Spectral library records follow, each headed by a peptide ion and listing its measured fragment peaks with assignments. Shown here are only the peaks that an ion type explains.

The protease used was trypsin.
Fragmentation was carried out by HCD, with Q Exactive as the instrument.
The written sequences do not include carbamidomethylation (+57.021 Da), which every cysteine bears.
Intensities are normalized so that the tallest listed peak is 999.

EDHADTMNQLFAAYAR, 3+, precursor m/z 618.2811
[136.075, 128] "imm. Y"
[158.092, 39] "y1-NH3"
[175.119, 197] "y1"
[191.118, 61] "internal FA-CO"
[207.112, 36] "internal AY-CO"
[219.112, 71] "internal FA"
[229.129, 74] "y2-NH3"
[235.107, 47] "internal AY"
[243.108, 79] "internal NQ"
[246.155, 50] "y2"
[290.149, 63] "internal FAA"
[306.144, 42] "internal AAY"
[324.130, 32] "internal DHA"
[364.125, 59] "b3-H2O"
[382.135, 75] "b3"
[392.192, 63] "y3-NH3"
[409.219, 100] "y3"
[435.160, 34] "b4-H2O"
[453.173, 58] "b4"
[457.668, 83] "b8^2"
[480.256, 302] "y4"
[512.691, 39] "b9-H2O^2"
[513.186, 46] "b9-NH3^2"
[521.698, 85] "b9^2"
[550.189, 62] "b5-H2O"
[551.293, 587] "y5"
[568.198, 86] "b5"
[651.235, 172] "b6-H2O"
[669.246, 235] "b6"
[698.360, 999] "y6"
[782.276, 101] "b7-H2O"
[800.287, 158] "b7"
[811.445, 228] "y7"
[896.317, 41] "b8-H2O"
[914.328, 125] "b8"
[939.509, 43] "y8"
[1024.377, 35] "b9-H2O"
[1025.365, 54] "b9-NH3"
[1042.387, 181] "b9"
[1155.474, 35] "b10"
How sure: confident

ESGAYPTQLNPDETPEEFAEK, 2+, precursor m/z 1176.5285
[171.112, 64] "internal PT-CO"
[199.107, 125] "internal PT"
[216.098, 69] "internal SGA"
[227.102, 113] "internal PE"
[230.113, 74] "internal TQ"
[256.092, 91] "b3-H2O"
[258.145, 82] "y2-H2O"
[274.103, 132] "b3"
[276.155, 85] "y2"
[309.155, 290] "internal PTQ-H2O"
[317.145, 120] "a4"
[327.129, 265] "b4-H2O"
[327.166, 484] "internal PTQ"
[345.140, 267] "b4"
[347.192, 152] "y3"
[356.144, 162] "internal PEE"
[379.160, 63] "internal SGAY"
[440.250, 276] "internal PTQL"
[443.176, 89] "internal PDET"
[480.208, 170] "a5"
[490.193, 124] "b5-H2O"
[490.229, 61] "internal YPTQ"
[494.260, 217] "y4"
[503.212, 105] "internal PEEF"
[508.203, 115] "b5"
[554.293, 350] "internal PTQLN"
[574.250, 73] "internal PEEFA"
[623.303, 124] "y5"
[703.292, 100] "internal PEEFAE"
[849.397, 728] "y7"
[922.930, 90] "y16^2"
[923.431, 177] "y16^2+i"
[950.444, 215] "y8"
[1061.480, 69] "b10"
[1079.488, 145] "y9"
[1194.517, 92] "y10"
[1273.558, 83] "b12"
[1291.568, 999] "y11"
[1388.592, 75] "y12-NH3"
[1405.610, 399] "y12"
[1518.695, 175] "y13"
[1519.696, 213] "y13+i"
[1827.836, 66] "y16-NH3"
[1844.852, 313] "y16"
[1845.856, 492] "y16+i"
How sure: confident

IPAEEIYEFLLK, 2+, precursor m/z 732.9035
[102.055, 209] "imm. E"
[120.081, 854] "imm. F"
[129.102, 430] "y1-H2O"
[130.086, 401] "y1-NH3"
[136.076, 531] "imm. Y"
[141.102, 892] "internal PA-CO"
[147.113, 702] "y1"
[169.097, 999] "internal PA"
[173.092, 95] "internal AE-CO"
[183.149, 474] "a2"
[201.087, 176] "internal AE"
[211.144, 420] "b2"
[233.164, 68] "internal FL-CO"
[242.186, 96] "y2-H2O"
[259.092, 113] "internal EE"
[260.196, 452] "y2"
[261.159, 99] "internal FL"
[282.181, 112] "b3"
[293.113, 165] "internal YE"
[298.139, 580] "internal PAE"
[330.129, 142] "internal AEE"
[373.280, 161] "y3"
[390.202, 67] "internal EFL"
[411.224, 78] "b4"
[427.182, 577] "internal PAEE"
[440.181, 171] "internal YEF"
[512.271, 142] "a5"
[520.349, 269] "y4"
[540.266, 315] "b5"
[553.264, 85] "internal IYEF"
[649.392, 139] "y5"
[676.360, 413] "y11^2"
[676.861, 439] "y11^2+i"
[703.328, 67] "internal PAEEIY"
[812.454, 432] "y6"
[925.537, 244] "y7"
[945.454, 67] "b8"
[1054.580, 218] "y8"
[1092.525, 111] "b9"
[1183.625, 343] "y9"
[1184.626, 376] "y9+i"
[1254.660, 418] "y10"
[1255.664, 441] "y10+i"
[1351.713, 113] "y11"
[1352.717, 121] "y11+i"
How sure: confident

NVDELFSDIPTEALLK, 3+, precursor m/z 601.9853
[129.102, 459] "y1-H2O"
[130.086, 265] "y1-NH3"
[147.113, 314] "y1"
[186.123, 450] "a2"
[187.144, 129] "y3^2"
[214.118, 319] "b2"
[260.196, 136] "y2"
[310.139, 112] "internal PTE-H2O"
[314.170, 99] "internal EAL"
[328.150, 119] "internal PTE"
[329.146, 97] "b3"
[358.160, 311] "internal DEL"
[373.279, 98] "y3"
[386.233, 399] "y7^2"
[399.187, 390] "internal PTEA"
[444.317, 97] "y4"
[458.188, 346] "b4"
[512.274, 279] "internal PTEAL"
[571.272, 257] "b5"
[674.408, 238] "y6"
[771.458, 999] "y7"
How sure: confident

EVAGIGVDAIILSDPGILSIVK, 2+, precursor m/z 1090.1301
[201.123, 196] "a2"
[229.118, 116] "b2"
[242.150, 193] "internal AGI"
[246.181, 87] "y2"
[268.165, 118] "internal PGI"
[282.144, 182] "b3-H2O"
[286.140, 82] "internal VDA"
[300.155, 136] "b3"
[339.166, 183] "b4-H2O"
[343.161, 125] "internal GVDA"
[357.176, 220] "b4"
[381.249, 112] "internal PGIL"
[442.265, 129] "a5"
[446.297, 161] "y4"
[452.250, 110] "b5-H2O"
[470.261, 98] "b5"
[509.271, 128] "b6-H2O"
[527.282, 128] "b6"
[559.380, 131] "y5"
[608.339, 87] "b7-H2O"
[626.348, 99] "b7"
[812.414, 85] "b9"
[826.538, 999] "y8"
[925.497, 82] "b10"
[941.566, 112] "y9"
[1028.597, 220] "y10"
[1141.683, 273] "y11"
[1254.767, 232] "y12"
[1255.769, 289] "y12+i"
[1553.912, 122] "y15"
[1554.915, 171] "y15+i"
[1710.002, 111] "y17"
[1711.011, 166] "y17+i"
How sure: confident